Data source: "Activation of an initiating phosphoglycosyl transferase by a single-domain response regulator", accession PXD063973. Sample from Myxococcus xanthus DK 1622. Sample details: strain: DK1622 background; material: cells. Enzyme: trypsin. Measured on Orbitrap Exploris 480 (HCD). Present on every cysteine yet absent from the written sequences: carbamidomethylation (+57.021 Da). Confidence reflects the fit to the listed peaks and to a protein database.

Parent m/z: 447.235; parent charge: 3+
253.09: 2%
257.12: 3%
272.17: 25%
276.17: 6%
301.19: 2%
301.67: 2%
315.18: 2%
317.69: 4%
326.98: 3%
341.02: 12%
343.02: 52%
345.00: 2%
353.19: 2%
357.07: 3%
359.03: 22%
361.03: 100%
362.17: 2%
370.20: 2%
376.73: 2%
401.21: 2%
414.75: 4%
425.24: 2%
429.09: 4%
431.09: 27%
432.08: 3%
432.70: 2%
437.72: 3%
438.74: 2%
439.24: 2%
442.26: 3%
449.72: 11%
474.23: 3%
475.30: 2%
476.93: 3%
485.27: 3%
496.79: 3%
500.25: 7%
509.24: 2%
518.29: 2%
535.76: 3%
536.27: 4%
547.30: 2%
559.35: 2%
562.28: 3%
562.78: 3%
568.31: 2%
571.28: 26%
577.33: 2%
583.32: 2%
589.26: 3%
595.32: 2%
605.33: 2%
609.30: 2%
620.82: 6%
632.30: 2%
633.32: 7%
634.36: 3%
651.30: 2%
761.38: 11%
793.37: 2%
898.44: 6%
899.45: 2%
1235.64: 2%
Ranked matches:
  VVAATHQDLETR (0.99)
PTMs: none
Theoretical neutral mass: 1338.6892 Da
Explained intensity: 22%
Bond coverage: 9 of 11
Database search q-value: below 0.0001
Taxon: Myxococcus xanthus
Precursor neutral mass: 1338.683 Da
Peak labels:
253.09: 2% <unknown>
257.12: 3% <unknown>
272.17: 25% <unknown>
276.17: 6% <y2>
301.19: 2% <unknown>
301.67: 2% <unknown>
315.18: 2% <unknown>
317.69: 4% <unknown>
326.98: 3% <unknown>
341.02: 12% <unknown>
343.02: 52% <unknown>
345.00: 2% <unknown>
353.19: 2% <unknown>
357.07: 3% <unknown>
359.03: 22% <unknown>
361.03: 100% <unknown>
362.17: 2% <unknown>
370.20: 2% <unknown>
376.73: 2% <unknown>
401.21: 2% <unknown>
414.75: 4% <unknown>
425.24: 2% <unknown>
429.09: 4% <unknown>
431.09: 27% <unknown>
432.08: 3% <unknown>
432.70: 2% <unknown>
437.72: 3% <unknown>
438.74: 2% <unknown>
439.24: 2% <unknown>
442.26: 3% <b5>
449.72: 11% <y7²⁺>
474.23: 3% <unknown>
475.30: 2% <unknown>
476.93: 3% <unknown>
485.27: 3% <unknown>
496.79: 3% <unknown>
500.25: 7% <y8²⁺>
509.24: 2% <unknown>
518.29: 2% <y4>
535.76: 3% <y9²⁺>
536.27: 4% <y9²⁺ isotope>
547.30: 2% <unknown>
559.35: 2% <unknown>
562.28: 3% <y10-H2O²⁺>
562.78: 3% <y10-NH3²⁺>
568.31: 2% <unknown>
571.28: 26% <y10²⁺>
577.33: 2% <unknown>
583.32: 2% <unknown>
589.26: 3% <unknown>
595.32: 2% <unknown>
605.33: 2% <unknown>
609.30: 2% <unknown>
620.82: 6% <y11²⁺>
632.30: 2% <unknown>
633.32: 7% <y5>
634.36: 3% <unknown>
651.30: 2% <unknown>
761.38: 11% <y6>
793.37: 2% <unknown>
898.44: 6% <y7>
899.45: 2% <unknown>
1235.64: 2% <unknown>